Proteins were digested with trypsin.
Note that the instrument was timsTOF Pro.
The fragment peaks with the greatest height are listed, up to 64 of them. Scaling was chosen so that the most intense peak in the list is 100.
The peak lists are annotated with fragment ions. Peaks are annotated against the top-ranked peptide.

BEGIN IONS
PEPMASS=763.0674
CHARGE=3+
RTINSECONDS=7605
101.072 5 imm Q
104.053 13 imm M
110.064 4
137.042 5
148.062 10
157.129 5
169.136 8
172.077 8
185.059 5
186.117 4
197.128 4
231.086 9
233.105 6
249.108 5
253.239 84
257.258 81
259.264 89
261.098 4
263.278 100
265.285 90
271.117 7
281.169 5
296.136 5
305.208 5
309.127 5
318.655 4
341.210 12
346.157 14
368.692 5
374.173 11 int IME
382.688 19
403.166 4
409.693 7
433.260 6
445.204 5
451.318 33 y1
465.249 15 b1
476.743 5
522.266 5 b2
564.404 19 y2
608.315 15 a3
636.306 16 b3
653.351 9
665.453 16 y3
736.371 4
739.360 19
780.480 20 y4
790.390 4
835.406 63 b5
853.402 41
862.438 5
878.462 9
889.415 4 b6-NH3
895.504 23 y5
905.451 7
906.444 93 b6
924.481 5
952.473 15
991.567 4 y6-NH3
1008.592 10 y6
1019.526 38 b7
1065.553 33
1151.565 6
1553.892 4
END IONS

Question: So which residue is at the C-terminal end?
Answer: K = lysine.

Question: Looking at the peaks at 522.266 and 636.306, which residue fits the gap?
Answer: Subtraction gives 114.040, which matches the residue mass of asparagine (N) (114.043).

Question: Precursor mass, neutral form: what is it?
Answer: The expression (m/z − 1.00728) × 3 evaluates to 2286.180 Da.

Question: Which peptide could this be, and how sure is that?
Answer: [TMTpro]-C[Carbamidomethyl]GNQAAIMELDDTLK[TMTpro] (secure)

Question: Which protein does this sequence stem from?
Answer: medium-chain acyl-CoA ligase (H671_3g9174, A0A061IDE0), residues 700 to 714; the same sequence is also encoded elsewhere (other genes: 10).

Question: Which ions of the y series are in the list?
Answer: y1, y2, y3, y4, y5 and y6.

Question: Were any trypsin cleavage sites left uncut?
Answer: Missed cleavages: none.

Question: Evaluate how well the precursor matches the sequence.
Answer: m/z (calc) = 763.0688; error = -1.8 ppm.